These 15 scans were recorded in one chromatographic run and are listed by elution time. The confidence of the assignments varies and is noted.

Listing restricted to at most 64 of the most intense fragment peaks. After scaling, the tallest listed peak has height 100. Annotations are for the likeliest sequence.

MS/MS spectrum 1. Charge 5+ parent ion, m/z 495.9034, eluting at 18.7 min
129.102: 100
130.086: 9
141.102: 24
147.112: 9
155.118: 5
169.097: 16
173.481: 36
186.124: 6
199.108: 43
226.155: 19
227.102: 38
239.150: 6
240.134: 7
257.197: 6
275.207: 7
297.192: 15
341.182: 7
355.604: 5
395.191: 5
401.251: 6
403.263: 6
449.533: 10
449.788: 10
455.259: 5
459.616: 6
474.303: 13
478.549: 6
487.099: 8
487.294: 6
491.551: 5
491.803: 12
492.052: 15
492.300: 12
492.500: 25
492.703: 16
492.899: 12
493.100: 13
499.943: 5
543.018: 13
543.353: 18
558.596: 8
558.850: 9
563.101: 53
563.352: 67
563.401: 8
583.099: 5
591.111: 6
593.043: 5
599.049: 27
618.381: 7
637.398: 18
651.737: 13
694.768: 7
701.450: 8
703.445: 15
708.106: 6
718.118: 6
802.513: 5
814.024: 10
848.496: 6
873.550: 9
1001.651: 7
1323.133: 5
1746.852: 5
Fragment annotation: no assignments
Possible identities: unknown

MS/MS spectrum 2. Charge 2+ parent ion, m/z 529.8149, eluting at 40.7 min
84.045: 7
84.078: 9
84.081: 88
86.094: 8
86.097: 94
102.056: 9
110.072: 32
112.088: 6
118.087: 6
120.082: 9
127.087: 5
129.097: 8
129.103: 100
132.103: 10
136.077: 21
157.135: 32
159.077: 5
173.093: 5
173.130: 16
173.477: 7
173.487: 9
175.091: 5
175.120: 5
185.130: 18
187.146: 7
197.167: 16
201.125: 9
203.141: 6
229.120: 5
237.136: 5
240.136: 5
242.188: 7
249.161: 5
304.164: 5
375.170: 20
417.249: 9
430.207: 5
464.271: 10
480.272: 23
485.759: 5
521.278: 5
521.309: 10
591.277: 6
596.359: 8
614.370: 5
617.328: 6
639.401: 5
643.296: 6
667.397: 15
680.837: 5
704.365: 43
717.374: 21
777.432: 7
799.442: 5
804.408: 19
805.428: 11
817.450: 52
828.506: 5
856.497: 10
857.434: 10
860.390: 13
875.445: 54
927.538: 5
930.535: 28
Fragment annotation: y1 +I 132.103, y3 +ER 417.249, y5 +AE 617.328, y6 +S 704.365, y7 +L 817.450, y8 +L 930.535, b2 +KL 242.188, b8 927.538, b8²⁺ 464.271, y7-H2O 799.442, p-NH3²⁺ 521.309, immonium E-H2O 84.045, immonium K-NH3 84.081, immonium L/I 86.097, immonium E 102.056, immonium R-NH3 112.088
Possible identities:
1. KLLSAEERI: near certain
Mods: none; Species: Homo sapiens; Order taken from the database: A5-E6, E7-R8

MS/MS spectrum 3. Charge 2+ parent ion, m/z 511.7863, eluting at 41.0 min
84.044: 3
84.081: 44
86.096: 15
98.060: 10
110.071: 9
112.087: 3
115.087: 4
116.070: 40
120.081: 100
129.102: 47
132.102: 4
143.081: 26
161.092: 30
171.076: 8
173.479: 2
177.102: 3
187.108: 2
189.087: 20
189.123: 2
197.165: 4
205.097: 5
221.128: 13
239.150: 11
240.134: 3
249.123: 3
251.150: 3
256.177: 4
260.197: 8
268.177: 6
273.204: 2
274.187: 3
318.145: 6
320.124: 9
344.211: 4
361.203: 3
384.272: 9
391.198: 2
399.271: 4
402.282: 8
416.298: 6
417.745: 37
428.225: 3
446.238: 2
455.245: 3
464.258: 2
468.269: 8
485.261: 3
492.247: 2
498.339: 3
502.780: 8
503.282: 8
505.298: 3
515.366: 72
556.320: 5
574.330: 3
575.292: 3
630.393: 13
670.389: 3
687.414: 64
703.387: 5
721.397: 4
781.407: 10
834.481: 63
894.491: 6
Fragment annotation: y1 +L 132.102, y2 +K 260.197, y3 +R 416.298, y4 +V 515.366, y5 +D 630.393, y6 +G 687.414, y6²⁺ 344.211, y7 +F 834.481, y7²⁺ 417.745, y8²⁺ +T 468.269, b2 +ST 189.087, b8²⁺ 446.238, y3-NH3 399.271, y4-NH3 498.339, y6-NH3 670.389, b2-H2O 171.076, b3-H2O 318.145, a2 161.092, p-H2O²⁺ 502.780, int FG-CO 177.102, int FG 205.097, int TF-CO 221.128, int TF 249.123, int VR 256.177, int FGD 320.124, int VRK 384.272, int GDVR 428.225, immonium K-NH3 84.081, immonium L/I 86.096, immonium R-NH3 112.087, immonium F 120.081, p-H2O²⁺ iso1 503.282
Possible identities:
1. STFGDVRKL: near certain
Mods: none; Species: Homo sapiens; Order taken from the database: none

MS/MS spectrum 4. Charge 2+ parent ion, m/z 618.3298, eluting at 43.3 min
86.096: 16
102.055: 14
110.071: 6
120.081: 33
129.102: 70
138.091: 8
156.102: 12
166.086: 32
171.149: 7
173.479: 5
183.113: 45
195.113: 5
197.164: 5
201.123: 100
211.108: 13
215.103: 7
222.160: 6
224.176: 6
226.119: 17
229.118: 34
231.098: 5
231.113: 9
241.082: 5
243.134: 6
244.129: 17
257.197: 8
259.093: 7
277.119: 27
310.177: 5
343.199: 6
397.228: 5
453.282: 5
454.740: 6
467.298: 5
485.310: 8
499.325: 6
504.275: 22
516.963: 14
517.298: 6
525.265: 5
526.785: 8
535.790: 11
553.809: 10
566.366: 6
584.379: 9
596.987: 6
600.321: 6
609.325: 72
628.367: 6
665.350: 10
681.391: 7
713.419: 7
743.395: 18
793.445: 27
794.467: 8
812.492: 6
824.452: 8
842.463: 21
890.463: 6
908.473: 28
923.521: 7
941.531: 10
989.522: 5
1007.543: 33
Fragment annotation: y1 +F 166.086, y5 665.350, y6 +K 793.445, y6²⁺ 397.228, y7 +D 908.473, y7²⁺ 454.740, y8 +V 1007.543, y8²⁺ 504.275, y9²⁺ +V 553.809, b2 +EV 229.118, b7 812.492, b8 +E 941.531, b9²⁺ +E 535.790, y2-H2O 277.119, y7-H2O 890.463, y8-H2O 989.522, b2-H2O 211.108, b3-H2O 310.177, b6-H2O 681.391, b8-H2O 923.521, b9-H2O²⁺ 526.785, a1 102.055, a2 201.123, p-H2O²⁺ 609.325, int VD 215.103, int EE-CO 231.098, int EE-H2O 241.082, int IE 243.134, int DK 244.129, int KK 257.197, int EE 259.093, int VDK 343.199, int DKKI 485.310, int KKIE 499.325, immonium L/I 86.096, immonium F 120.081
Possible identities:
1. EVVDKKIEEF: near certain
Mods: none; Species: Homo sapiens; Order taken from the database: K6-I7

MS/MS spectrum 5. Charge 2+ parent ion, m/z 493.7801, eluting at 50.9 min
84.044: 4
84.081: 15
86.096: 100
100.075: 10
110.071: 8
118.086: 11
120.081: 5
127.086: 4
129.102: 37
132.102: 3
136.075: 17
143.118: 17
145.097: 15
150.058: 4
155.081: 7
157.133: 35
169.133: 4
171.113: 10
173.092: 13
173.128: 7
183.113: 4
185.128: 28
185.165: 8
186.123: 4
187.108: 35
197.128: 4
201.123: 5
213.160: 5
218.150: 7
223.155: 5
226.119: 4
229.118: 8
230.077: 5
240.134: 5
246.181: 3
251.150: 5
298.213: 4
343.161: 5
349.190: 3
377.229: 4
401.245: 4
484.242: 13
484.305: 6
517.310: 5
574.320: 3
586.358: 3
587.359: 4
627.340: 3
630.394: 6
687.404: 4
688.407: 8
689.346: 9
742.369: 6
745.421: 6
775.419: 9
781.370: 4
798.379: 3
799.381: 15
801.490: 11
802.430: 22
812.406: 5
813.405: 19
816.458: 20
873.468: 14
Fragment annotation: y2 +KA 218.150, y5 +NLE 574.320, y6 +D 689.346, y7 +I 802.430, y8 +A 873.468, b2 +IA 185.128, b3 +I 298.213, y2-NH3 201.123, a2 157.133, int IDN 343.161, immonium E-H2O 84.044, immonium K-NH3 84.081, immonium L/I 86.096
Possible identities:
1. IAIDNLEKA: very likely
Mods: none; Species: Homo sapiens; Order taken from the database: N5-E7, K8-A9

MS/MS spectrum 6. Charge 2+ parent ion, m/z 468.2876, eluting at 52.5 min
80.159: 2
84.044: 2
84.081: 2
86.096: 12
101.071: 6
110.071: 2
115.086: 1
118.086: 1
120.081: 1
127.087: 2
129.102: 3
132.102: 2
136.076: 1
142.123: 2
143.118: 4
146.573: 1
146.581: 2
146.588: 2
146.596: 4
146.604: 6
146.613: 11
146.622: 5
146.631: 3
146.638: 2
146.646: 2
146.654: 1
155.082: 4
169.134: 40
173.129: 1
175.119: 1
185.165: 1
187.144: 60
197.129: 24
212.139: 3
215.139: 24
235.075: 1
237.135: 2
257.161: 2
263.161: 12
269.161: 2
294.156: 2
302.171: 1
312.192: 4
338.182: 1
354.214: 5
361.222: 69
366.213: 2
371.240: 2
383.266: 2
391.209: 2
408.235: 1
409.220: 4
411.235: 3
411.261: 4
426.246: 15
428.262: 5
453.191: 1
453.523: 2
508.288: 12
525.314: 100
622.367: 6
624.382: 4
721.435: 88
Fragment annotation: y1 +V 118.086, y3 +PR 371.240, y4 +G 428.262, y5 +P 525.314, y5²⁺ 263.161, y6 +V 624.382, y7 +P 721.435, y7²⁺ 361.222, b2 +TL 215.139, b3 +P 312.192, b4 +V 411.261, y2-NH3 257.161, y3-NH3 354.214, y4-NH3 411.235, y5-NH3 508.288, b2-H2O 197.129, a2 187.144, a4 383.266, int PG-CO 127.087, int PG 155.082, int PGPR 408.235, immonium L/I 86.096
Possible identities:
1. TLPVPGPRV: very likely
Mods: none; Species: Homo sapiens; Order taken from the database: T1-L2, P7-R8

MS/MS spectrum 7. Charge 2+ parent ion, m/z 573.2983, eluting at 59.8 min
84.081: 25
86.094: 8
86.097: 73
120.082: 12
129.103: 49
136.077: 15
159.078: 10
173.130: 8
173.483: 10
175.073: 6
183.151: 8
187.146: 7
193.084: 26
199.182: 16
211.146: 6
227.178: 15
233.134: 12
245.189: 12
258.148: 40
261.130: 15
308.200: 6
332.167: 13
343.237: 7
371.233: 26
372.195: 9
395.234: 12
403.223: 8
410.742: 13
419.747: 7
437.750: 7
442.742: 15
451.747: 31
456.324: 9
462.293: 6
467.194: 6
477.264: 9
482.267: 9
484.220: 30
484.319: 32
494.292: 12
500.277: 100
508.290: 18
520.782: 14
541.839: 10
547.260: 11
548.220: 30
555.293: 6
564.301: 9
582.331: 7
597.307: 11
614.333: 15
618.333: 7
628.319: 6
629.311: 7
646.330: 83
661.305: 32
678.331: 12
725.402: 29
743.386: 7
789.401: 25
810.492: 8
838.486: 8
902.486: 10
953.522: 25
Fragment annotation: no assignments
Possible identities: no reliable match

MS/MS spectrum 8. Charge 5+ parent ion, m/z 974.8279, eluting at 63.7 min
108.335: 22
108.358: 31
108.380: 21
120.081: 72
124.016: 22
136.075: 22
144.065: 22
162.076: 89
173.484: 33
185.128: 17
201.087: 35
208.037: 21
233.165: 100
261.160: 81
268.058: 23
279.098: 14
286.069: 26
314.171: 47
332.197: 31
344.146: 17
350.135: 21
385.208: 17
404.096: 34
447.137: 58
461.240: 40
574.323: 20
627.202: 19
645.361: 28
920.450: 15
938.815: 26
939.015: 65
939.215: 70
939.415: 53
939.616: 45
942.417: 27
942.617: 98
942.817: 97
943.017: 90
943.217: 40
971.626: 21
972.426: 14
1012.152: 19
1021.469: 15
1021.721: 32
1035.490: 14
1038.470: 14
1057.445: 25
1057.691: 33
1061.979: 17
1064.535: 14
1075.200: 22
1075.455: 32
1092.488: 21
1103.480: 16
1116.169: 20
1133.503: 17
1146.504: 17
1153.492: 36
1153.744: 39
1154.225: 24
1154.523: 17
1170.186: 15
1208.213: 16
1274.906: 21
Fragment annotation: no assignments
Possible identities: unidentified

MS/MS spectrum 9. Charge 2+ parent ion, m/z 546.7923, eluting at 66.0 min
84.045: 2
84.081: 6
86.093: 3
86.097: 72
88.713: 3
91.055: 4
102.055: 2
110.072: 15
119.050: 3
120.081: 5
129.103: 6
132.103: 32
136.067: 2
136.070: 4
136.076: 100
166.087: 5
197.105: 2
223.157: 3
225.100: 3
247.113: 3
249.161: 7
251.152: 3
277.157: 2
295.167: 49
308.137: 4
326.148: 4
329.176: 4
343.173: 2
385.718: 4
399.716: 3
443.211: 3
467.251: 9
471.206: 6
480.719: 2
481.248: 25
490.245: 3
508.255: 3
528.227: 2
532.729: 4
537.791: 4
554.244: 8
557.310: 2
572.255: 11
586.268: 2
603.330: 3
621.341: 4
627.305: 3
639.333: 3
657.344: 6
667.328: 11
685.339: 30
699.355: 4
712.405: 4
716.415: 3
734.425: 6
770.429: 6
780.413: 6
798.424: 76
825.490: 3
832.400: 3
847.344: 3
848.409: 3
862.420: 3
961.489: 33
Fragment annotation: y1 +I 132.103, y2 +Y 295.167, b2 +VM[+15.9949] 247.113, b4 +SH 471.206, b5 +T 572.255, b6 +L 685.339, b6²⁺ 343.173, b7 +I 798.424, b7²⁺ 399.716, b8 +Y 961.489, b8²⁺ 481.248, y2-H2O 277.157, b5-CH4SO 508.255, b5-H2O 554.244, b6-CH4SO 621.341, b6-H2O 667.328, b7-CH4SO 734.425, b7-H2O 780.413, a4 443.211, a6 657.344, a7 770.429, p-H2O²⁺ 537.791, int SH-CO 197.105, int SH 225.100, int SHT-H2O 308.137, int SHT 326.148, immonium L/I 86.097, immonium H 110.072, immonium Y 136.076
Possible identities:
1. VM[+15.9949]SHTLIYI: very likely
Mods: oxidation on M2; Species: Homo sapiens; Order taken from the database: V1-M2, S3-H4

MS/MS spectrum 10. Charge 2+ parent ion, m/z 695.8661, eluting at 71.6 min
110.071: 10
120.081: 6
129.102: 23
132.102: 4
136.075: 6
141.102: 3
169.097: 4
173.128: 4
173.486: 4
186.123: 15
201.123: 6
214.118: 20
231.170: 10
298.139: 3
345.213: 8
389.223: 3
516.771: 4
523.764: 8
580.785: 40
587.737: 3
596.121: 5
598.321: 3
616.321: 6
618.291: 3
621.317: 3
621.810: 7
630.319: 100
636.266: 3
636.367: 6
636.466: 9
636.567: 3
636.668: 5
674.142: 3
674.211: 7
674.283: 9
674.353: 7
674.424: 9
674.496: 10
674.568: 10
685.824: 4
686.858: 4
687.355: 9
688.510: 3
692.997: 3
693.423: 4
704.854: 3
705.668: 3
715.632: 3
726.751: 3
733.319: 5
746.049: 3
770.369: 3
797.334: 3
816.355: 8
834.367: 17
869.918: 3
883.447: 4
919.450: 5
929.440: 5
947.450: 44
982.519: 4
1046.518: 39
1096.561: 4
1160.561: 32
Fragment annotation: y1 +L 132.102, y2 +V 231.170, y3 +N 345.213, b3 +KLM[+15.9949] 389.223, b5 +ND 618.291, b6 +D 733.319, b7 +T 834.367, b8 +L 947.450, b9 +V 1046.518, b9²⁺ 523.764, b10 +N 1160.561, b10²⁺ 580.785, b11²⁺ +V 630.319, b7-CH4SO 770.369, b7-H2O 816.355, b8-CH4SO 883.447, b8-H2O 929.440, b9-CH4SO 982.519, b10-CH4SO 1096.561, b11-H2O²⁺ 621.317, b11-NH3²⁺ 621.810, a8 919.450, p-H2O²⁺ 686.858, p-NH3²⁺ 687.355, int VN-CO 186.123, int VN 214.118
Possible identities:
1. KLM[+15.9949]NDDTLVNVL: near certain
Mods: oxidation on M3; Species: Homo sapiens; Order taken from the database: K1-M3, N4-D5

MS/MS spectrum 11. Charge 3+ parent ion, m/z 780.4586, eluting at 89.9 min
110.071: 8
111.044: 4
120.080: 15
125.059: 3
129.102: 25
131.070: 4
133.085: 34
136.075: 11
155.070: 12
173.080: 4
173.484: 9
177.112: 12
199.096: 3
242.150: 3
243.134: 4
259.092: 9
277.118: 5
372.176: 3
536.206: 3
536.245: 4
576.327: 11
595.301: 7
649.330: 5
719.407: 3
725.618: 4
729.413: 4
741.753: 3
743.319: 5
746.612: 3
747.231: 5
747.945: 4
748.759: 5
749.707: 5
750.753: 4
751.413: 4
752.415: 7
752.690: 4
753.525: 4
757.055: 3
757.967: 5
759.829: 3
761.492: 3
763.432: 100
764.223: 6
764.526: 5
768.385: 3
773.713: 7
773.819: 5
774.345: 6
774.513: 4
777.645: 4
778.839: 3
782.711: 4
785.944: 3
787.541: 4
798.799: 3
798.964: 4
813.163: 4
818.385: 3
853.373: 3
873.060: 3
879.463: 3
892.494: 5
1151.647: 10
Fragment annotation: no assignments
Possible identities: no confident match

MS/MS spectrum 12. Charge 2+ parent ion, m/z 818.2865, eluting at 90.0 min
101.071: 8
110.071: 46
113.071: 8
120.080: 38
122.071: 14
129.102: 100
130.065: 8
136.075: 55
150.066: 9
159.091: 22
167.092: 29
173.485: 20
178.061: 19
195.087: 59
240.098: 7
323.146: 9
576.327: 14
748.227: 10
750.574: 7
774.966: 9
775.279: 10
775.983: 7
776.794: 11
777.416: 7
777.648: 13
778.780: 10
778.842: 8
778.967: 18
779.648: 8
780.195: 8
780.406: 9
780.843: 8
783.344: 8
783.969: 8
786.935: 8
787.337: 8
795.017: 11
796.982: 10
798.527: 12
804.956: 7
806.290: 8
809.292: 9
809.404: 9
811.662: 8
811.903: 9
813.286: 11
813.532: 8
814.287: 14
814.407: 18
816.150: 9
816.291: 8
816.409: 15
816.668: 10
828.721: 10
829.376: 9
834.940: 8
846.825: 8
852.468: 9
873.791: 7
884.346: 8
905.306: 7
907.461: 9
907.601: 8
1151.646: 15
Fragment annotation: no assignments
Possible identities: no reliable match

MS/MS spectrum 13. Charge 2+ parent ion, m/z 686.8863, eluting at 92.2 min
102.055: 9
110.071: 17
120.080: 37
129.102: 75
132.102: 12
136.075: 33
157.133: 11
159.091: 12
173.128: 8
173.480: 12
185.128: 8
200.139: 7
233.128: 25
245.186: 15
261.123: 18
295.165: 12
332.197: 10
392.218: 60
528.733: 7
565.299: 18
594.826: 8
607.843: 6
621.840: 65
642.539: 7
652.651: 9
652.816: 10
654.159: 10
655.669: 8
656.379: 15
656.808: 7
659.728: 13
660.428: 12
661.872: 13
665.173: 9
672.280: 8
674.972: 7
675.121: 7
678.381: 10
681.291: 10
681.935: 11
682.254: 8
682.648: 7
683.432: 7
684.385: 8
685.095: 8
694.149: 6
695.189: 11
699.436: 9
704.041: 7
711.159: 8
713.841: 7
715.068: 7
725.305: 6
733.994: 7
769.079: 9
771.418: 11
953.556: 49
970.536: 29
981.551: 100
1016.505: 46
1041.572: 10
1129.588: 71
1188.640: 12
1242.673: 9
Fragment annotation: y1 +L 132.102, y2 +Y 295.165, y3 +P 392.218, y8 970.536, y9 +A 1041.572, y10 +F 1188.640, y10²⁺ 594.826, b2 +AL 185.128, b3 +F 332.197, b7 771.418, b9 +PI 981.551, a2 157.133, a9 953.556, immonium F 120.080, immonium Y 136.075
Possible identities:
1. ALFAPRDPIPYL: near certain
Mods: none; Species: Homo sapiens; Order taken from the database: A1-L2, P5-D7, P8-I9
Another precursor seems to contribute: KLWEVSSGELLL, charge 2, m/z 687.39; its peaks: y2 245.186, b5 656.379, b9 1016.505, b10 1129.588, b11 1242.673

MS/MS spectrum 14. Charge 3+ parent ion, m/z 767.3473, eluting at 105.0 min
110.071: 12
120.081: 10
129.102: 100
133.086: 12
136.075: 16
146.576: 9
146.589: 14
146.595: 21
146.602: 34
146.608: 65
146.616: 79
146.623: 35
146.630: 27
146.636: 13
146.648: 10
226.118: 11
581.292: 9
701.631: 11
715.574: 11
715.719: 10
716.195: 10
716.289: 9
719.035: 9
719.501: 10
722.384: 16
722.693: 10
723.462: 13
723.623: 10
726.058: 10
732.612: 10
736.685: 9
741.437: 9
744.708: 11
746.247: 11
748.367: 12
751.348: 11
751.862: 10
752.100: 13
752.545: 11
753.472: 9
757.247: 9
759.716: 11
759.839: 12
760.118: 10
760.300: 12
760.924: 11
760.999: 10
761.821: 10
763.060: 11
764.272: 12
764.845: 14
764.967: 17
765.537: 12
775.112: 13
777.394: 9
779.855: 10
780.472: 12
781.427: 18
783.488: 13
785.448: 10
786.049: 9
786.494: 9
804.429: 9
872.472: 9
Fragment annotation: no assignments
Possible identities: unknown

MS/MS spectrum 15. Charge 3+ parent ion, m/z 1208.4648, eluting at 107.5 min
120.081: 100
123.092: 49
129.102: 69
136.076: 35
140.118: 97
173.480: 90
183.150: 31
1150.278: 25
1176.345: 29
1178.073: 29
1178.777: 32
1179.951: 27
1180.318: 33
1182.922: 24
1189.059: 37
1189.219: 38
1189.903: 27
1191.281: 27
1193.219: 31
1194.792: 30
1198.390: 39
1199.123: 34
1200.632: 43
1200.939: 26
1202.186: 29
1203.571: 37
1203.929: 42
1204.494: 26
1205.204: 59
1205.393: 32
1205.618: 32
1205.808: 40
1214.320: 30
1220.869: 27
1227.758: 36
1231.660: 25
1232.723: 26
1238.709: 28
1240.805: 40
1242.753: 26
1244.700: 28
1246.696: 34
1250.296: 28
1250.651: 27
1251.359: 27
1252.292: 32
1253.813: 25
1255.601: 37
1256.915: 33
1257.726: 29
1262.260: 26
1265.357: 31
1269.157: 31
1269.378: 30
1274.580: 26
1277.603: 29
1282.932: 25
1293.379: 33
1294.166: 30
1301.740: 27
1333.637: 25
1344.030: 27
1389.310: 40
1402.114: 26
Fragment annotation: no assignments
Possible identities: no peptide assigned

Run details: The origin of the sample is Homo sapiens. Measurement was carried out with no protease digestion. Run on Orbitrap Fusion, fragmented with HCD.